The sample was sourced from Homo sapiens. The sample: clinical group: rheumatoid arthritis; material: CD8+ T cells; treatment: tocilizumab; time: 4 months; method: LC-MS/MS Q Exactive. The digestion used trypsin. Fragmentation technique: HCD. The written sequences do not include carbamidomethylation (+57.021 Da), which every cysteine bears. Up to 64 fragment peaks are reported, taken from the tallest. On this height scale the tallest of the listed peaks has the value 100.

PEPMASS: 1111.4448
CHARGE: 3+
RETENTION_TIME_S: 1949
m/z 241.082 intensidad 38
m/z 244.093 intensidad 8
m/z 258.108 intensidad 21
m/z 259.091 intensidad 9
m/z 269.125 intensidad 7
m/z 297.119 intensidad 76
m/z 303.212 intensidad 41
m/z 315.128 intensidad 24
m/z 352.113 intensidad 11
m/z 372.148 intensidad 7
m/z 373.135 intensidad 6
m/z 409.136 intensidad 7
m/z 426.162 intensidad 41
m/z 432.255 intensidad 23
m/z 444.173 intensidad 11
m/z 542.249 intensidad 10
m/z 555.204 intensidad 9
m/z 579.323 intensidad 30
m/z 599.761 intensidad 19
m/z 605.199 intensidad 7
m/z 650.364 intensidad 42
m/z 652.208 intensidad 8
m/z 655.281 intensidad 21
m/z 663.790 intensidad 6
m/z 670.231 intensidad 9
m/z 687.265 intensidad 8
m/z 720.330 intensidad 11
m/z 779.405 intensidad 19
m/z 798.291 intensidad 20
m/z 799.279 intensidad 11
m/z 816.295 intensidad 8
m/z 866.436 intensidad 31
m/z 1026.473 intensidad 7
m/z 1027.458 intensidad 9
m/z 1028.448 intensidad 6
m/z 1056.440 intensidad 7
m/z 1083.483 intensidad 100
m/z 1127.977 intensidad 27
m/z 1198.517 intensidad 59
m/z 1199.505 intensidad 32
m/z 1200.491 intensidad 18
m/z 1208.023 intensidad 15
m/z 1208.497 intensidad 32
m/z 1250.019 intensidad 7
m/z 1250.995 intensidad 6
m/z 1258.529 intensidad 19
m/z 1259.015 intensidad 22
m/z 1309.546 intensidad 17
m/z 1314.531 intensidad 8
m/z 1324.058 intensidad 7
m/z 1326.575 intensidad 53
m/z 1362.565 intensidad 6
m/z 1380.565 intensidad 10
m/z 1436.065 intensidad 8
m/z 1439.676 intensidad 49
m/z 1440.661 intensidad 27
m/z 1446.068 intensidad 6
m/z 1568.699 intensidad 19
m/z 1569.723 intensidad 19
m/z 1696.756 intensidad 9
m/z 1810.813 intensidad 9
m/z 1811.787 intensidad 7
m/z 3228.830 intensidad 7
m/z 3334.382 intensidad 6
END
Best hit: EGQEENETCSGGNEN(deam)QELQDGCSEAFEKR (weak, 60%) / EGQEENETCSGGN(deam)ENQELQDGCSEAFEKR (very weak, 30%) / EGQEENETCSGGNENQ(deam)ELQDGCSEAFEKR (very weak, 5%)
Protein: Elongation factor-like GTPase 1 (EFL1, Q7Z2Z2)
Species: Homo sapiens
Precursor neutral mass: 3331.313 Da
Assigned peaks for the first candidate: 241.082: internal EE-H2O; 244.093: internal EN; 258.108: internal QE; 259.091: internal EE; 297.119: b3-H2O; 303.212: y2; 315.128: b3; 373.135: internal EEN; 426.162: b4-H2O; 432.255: y3; 444.173: b4; 542.249: y9++; 555.204: b5-H2O; 579.323: y4; 599.761: y10++; 650.364: y5; 655.281: y11-NH3++; 663.790: y11++; 670.231: b6-NH3; 687.265: b6; 720.330: y12++; 779.405: y6; 798.291: b7-H2O; 799.279: b7-NH3; 816.295: b7; 866.436: y7; 1026.473: y8; 1056.440: y18++; 1083.483: y9; 1198.517: y10; 1208.497: y21++; 1250.019: y22-H2O++; 1259.015: y22++; 1309.546: y11-NH3; 1314.531: y23-H2O++; 1326.575: y11; 1380.565: y24++; 1436.065: y25-H2O++; 1568.699: y13; 1696.756: y14; 1811.787: y15